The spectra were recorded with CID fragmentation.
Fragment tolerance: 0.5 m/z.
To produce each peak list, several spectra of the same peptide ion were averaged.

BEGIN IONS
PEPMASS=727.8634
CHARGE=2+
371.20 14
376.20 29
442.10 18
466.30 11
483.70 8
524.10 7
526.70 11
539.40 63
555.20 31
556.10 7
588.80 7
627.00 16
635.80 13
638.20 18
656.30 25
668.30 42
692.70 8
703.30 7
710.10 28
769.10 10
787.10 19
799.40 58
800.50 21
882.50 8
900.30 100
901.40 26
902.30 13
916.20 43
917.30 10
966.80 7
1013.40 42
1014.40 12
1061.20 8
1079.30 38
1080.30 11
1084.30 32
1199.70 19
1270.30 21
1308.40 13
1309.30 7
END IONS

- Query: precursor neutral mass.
  1453.712 Da, found by subtracting 1.00728 from the m/z and multiplying the difference by 2.

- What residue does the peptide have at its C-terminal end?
  Lysine [K].

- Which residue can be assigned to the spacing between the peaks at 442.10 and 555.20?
  The spacing comes out at 113.10. That corresponds to leucine or isoleucine (L/I), residue mass 113.08.

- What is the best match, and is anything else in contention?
  - LAADALTMEYTQK: almost certain, 99%

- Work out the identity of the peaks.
  b4 (371.20) | y3 (376.20) | b5 (442.10) | y4 (539.40) | b6 (555.20) | b6 isotope (556.10) | y11(2+) (635.80) | b7-H2O (638.20) | b7 (656.30) | y5 (668.30) | b8 (787.10) | y6 (799.40) | y6 isotope (800.50) | y7 (900.30) | y7 isotope (901.40) | b9 (916.20) | b9 isotope (917.30) | y8 (1013.40) | y8 isotope (1014.40) | b10-H2O (1061.20) | b10 (1079.30) | b10 isotope (1080.30) | y9 (1084.30) | y10 (1199.70) | y11 (1270.30) | b12 (1308.40) | b12 isotope (1309.30)